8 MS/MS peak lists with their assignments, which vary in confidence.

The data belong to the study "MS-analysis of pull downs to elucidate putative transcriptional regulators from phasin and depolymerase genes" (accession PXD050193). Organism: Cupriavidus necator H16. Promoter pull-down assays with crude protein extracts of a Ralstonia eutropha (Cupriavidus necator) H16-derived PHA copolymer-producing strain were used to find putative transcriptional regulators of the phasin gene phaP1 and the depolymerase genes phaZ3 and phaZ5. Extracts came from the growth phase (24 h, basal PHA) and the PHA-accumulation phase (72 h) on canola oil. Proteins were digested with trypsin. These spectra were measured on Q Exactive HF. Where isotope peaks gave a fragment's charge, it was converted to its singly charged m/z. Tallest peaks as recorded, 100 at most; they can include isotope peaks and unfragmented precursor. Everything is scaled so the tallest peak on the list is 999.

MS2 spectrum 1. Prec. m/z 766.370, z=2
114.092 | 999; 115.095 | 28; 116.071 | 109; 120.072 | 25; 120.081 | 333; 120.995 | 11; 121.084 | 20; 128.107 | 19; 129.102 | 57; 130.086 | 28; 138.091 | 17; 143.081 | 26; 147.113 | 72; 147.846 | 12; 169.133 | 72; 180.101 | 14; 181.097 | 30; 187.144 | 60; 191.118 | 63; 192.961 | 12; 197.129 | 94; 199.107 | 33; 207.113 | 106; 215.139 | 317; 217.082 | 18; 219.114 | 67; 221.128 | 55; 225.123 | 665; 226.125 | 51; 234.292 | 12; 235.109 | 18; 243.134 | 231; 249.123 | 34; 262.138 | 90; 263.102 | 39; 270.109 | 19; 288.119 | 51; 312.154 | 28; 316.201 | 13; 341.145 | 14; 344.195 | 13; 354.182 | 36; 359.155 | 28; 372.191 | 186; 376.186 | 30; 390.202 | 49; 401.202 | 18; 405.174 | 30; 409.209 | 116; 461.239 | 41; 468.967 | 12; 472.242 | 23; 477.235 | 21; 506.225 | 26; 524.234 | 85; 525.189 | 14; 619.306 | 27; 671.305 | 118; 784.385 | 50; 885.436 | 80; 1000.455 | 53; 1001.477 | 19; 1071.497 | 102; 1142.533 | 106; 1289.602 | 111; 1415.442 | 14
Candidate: [Acetyl]-VTFAADTLFDFDK (85%)
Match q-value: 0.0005 | Residues the ladder does not order: V1-T2
Ion assignments:
m/z 147.11: y1
m/z 262.14: y2
m/z 409.21: y3
m/z 524.23: y4
m/z 671.31: y5
m/z 784.39: y6
m/z 885.44: y7
m/z 1000.46: y8
m/z 1071.50: y9
m/z 1142.53: y10
m/z 1289.60: y11
m/z 243.13: b2
m/z 390.20: b3
m/z 461.24: b4
m/z 129.10: y1-H2O
m/z 130.09: y1-NH3
m/z 506.23: y4-H2O
m/z 225.12: b2-H2O
m/z 372.19: b3-H2O
m/z 114.09: a1
m/z 215.14: a2
m/z 143.08: int AA
m/z 191.12: int FA-CO
m/z 217.08: int DT
m/z 219.11: int FA
m/z 221.13: int TF-CO
m/z 235.11: int FD-CO
m/z 249.12: int TF
m/z 263.10: int FD
m/z 270.11: int ADT-H2O
m/z 288.12: int ADT
m/z 359.16: int AADT
m/z 376.19: int LFD
m/z 401.20: int ADTL
m/z 405.17: int FAAD
m/z 477.24: int DTLF
m/z 120.08: imm. F
m/z 115.10: a1 M+1
m/z 121.08: imm. F M+1
m/z 226.13: b2-H2O M+1

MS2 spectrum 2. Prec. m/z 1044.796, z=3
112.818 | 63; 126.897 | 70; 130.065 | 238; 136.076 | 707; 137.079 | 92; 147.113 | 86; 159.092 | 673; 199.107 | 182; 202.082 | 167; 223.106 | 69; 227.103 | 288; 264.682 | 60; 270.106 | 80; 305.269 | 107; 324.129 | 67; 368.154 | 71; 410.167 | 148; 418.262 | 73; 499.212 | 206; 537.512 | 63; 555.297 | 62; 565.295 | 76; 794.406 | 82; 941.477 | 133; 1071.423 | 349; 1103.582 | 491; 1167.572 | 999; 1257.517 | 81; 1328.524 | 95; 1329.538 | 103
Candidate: DPGSAAN[Deamidated]GGDLDWANSSSYVPEFSAAM[Oxidation]TGLK (80%)
Ion assignments:
m/z 147.11: y1
m/z 418.26: y4
m/z 565.30: y5
m/z 794.41: y8
m/z 941.48: y9
m/z 1167.57: y11
m/z 270.11: b3
m/z 499.21: b6
m/z 1071.42: b12
m/z 1257.52: b13
m/z 1328.52: b14
m/z 410.17: b5-H2O
m/z 199.11: int PE-CO
m/z 202.08: int NS
m/z 227.10: int PE
m/z 136.08: imm. Y
m/z 159.09: imm. W
m/z 137.08: imm. Y M+1
m/z 1329.54: b14 M+1

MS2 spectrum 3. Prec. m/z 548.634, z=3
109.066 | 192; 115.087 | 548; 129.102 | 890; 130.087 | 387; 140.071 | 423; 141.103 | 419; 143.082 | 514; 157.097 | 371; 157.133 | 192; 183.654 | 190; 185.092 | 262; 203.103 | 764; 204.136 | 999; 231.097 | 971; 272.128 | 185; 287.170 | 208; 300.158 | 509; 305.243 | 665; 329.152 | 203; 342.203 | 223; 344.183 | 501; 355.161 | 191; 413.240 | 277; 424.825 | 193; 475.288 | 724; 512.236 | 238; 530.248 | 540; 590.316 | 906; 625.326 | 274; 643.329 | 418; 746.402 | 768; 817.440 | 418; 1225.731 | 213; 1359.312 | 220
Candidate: none found

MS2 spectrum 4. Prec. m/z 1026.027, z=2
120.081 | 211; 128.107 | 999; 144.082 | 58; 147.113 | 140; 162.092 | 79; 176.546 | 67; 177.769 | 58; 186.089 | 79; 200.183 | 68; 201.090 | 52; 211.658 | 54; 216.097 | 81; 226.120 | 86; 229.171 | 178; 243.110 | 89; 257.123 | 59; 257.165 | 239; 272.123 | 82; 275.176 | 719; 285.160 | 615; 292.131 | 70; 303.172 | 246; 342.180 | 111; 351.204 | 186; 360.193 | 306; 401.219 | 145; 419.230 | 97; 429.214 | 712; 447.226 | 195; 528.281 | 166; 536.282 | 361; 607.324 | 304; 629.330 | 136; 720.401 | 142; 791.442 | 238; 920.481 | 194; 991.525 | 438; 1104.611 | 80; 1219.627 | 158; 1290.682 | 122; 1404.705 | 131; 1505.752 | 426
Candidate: [Acetyl]-LFGSVTNADIAEALAGQGFK (85%)
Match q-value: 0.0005 | Residues the ladder does not order: L1-F2, G16-Q17, G18-F19
Ion assignments:
m/z 147.11: y1
m/z 351.20: y3
m/z 536.28: y5
m/z 607.32: y6
m/z 720.40: y7
m/z 791.44: y8
m/z 920.48: y9
m/z 991.53: y10
m/z 1104.61: y11
m/z 1219.63: y12
m/z 1290.68: y13
m/z 1404.71: y14
m/z 1505.75: y15
m/z 303.17: b2
m/z 360.19: b3
m/z 447.23: b4
m/z 285.16: b2-H2O
m/z 342.18: b3-H2O
m/z 429.21: b4-H2O
m/z 528.28: b5-H2O
m/z 629.33: b6-H2O
m/z 128.11: a1
m/z 275.18: a2
m/z 419.23: a4
m/z 186.09: int NA
m/z 216.10: int TN
m/z 243.11: int GQG
m/z 257.12: int AGQ
m/z 272.12: int AEA
m/z 292.13: int FGS
m/z 120.08: imm. F

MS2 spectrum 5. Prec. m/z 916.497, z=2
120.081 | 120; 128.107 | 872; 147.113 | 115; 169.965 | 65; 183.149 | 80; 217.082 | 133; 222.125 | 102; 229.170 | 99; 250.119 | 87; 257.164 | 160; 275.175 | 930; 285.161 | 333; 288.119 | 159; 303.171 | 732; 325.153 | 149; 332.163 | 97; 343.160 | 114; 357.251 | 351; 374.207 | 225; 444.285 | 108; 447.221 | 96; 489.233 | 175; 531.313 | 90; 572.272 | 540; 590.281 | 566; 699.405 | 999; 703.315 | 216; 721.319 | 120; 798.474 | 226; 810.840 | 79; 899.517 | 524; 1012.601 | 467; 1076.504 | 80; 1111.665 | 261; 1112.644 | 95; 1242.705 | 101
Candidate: [Acetyl]-LFADTMVITVPASSPIK (90%)
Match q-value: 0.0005 | Residues the ladder does not order: L1-F2, P11-A12, P15-I16
Ion assignments:
m/z 147.11: y1
m/z 357.25: y3
m/z 444.29: y4
m/z 531.31: y5
m/z 699.41: y7
m/z 798.47: y8
m/z 899.52: y9
m/z 1012.60: y10
m/z 1111.67: y11
m/z 1242.71: y12
m/z 303.17: b2
m/z 374.21: b3
m/z 489.23: b4
m/z 590.28: b5
m/z 721.32: b6
m/z 285.16: b2-H2O
m/z 572.27: b5-H2O
m/z 703.32: b6-H2O
m/z 128.11: a1
m/z 275.18: a2
m/z 217.08: int DT
m/z 288.12: int ADT
m/z 332.16: int TMV
m/z 343.16: int PASS
m/z 120.08: imm. F

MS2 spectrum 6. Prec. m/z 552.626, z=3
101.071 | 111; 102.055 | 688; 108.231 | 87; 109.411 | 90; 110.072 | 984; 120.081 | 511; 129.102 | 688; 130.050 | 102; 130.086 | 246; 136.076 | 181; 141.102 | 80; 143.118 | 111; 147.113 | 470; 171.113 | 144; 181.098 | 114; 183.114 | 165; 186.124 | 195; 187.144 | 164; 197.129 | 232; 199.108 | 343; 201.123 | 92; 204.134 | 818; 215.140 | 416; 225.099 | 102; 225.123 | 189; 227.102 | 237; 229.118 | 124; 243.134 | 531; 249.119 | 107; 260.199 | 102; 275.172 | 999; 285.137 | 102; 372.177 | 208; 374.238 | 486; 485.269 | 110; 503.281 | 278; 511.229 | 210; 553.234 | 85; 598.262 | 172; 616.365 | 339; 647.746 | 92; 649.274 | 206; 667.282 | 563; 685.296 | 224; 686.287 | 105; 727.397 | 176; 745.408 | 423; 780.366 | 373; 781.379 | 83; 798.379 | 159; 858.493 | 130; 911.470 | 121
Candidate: [Delta:H(2)C(2)]-EAFHSSILELEVAGK (90%)
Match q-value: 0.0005 | Residues the ladder does not order: E1-A2, F3-H4
Ion assignments:
m/z 147.11: y1
m/z 204.13: y2
m/z 275.17: y3
m/z 374.24: y4
m/z 503.28: y5
m/z 616.37: y6
m/z 745.41: y7
m/z 858.49: y8
m/z 227.10: b2
m/z 511.23: b4
m/z 598.26: b5
m/z 685.30: b6
m/z 798.38: b7
m/z 911.47: b8
m/z 129.10: y1-H2O
m/z 130.09: y1-NH3
m/z 186.12: y2-H2O
m/z 485.27: y5-H2O
m/z 727.40: y7-H2O
m/z 667.28: b6-H2O
m/z 780.37: b7-H2O
m/z 199.11: a2
m/z 143.12: int VA-CO
m/z 171.11: int VA
m/z 183.11: int SI-H2O
m/z 201.12: int SI
m/z 215.14: int LE-CO
m/z 225.10: int HS
m/z 225.12: int LE-H2O
m/z 229.12: int EV
m/z 243.13: int LE
m/z 285.14: int FH
m/z 372.18: int ELE
m/z 102.06: imm. E
m/z 110.07: imm. H
m/z 120.08: imm. F

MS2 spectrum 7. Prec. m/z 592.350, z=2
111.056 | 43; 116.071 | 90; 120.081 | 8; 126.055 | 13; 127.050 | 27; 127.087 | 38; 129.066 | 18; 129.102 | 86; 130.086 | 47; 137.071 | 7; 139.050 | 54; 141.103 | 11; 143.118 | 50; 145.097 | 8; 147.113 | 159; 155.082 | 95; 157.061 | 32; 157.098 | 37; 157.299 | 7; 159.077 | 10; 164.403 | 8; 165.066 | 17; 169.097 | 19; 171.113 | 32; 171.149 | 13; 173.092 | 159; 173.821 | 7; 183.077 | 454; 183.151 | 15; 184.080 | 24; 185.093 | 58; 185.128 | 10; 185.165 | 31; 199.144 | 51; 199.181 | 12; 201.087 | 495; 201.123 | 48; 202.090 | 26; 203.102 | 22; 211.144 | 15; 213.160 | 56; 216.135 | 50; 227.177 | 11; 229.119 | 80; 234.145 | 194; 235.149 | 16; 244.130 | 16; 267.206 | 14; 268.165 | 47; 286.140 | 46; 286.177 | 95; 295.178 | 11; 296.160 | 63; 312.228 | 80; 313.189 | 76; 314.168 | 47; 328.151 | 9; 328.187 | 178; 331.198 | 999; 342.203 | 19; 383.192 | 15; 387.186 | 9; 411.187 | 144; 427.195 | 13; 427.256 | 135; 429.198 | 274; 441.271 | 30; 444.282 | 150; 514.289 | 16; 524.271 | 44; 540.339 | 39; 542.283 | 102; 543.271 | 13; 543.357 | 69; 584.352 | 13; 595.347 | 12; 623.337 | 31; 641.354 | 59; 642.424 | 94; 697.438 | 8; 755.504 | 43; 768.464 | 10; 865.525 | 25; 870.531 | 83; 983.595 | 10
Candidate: [Acetyl]-TGLDLVVIPSK (85%)
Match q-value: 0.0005 | Residues the ladder does not order: T1-G2
Ion assignments:
m/z 147.11: y1
m/z 234.15: y2
m/z 331.20: y3
m/z 444.28: y4
m/z 642.42: y6
m/z 755.50: y7
m/z 870.53: y8
m/z 201.09: b2
m/z 314.17: b3
m/z 429.20: b4
m/z 542.28: b5
m/z 641.35: b6
m/z 129.10: y1-H2O
m/z 130.09: y1-NH3
m/z 216.14: y2-H2O
m/z 313.19: y3-H2O
m/z 427.26: y4-NH3
m/z 183.08: b2-H2O
m/z 296.16: b3-H2O
m/z 411.19: b4-H2O
m/z 524.27: b5-H2O
m/z 623.34: b6-H2O
m/z 116.07: a1
m/z 173.09: a2
m/z 286.18: a3
m/z 514.29: a5
m/z 143.12: int GL-CO
m/z 157.10: int PS-CO
m/z 171.11: int GL
m/z 171.15: int VV-CO
m/z 183.15: int IP-CO
m/z 185.09: int PS
m/z 185.17: int LV-CO
m/z 199.14: int VV
m/z 201.12: int LD-CO
m/z 211.14: int IP
m/z 213.16: int LV
m/z 229.12: int LD
m/z 286.14: int GLD
m/z 312.23: int LVV
m/z 328.19: int DLV
m/z 342.20: int LDL
m/z 441.27: int LDLV
m/z 184.08: b2-H2O M+1
m/z 202.09: b2 M+1
m/z 235.15: y2 M+1

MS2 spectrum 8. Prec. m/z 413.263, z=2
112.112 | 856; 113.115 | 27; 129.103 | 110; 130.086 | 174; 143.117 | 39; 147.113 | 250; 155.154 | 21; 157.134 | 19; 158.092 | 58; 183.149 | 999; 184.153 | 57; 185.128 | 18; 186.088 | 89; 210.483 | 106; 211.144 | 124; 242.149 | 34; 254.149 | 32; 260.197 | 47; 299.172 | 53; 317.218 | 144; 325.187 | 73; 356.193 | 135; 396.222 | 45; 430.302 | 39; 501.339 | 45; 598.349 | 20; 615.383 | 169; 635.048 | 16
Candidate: [Delta:H(2)C(2)]-ALNALGIK (85%)
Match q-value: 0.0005 | Residues the ladder does not order: A1-L2
Ion assignments:
m/z 147.11: y1
m/z 260.20: y2
m/z 317.22: y3
m/z 430.30: y4
m/z 501.34: y5
m/z 615.38: y6
m/z 211.14: b2
m/z 325.19: b3
m/z 396.22: b4
m/z 129.10: y1-H2O
m/z 130.09: y1-NH3
m/z 183.15: a2
m/z 157.13: int AL-CO
m/z 158.09: int NA-CO
m/z 185.13: int AL
m/z 186.09: int NA
m/z 242.15: int ALG
m/z 299.17: int LNA
m/z 356.19: int NALG
m/z 184.15: a2 M+1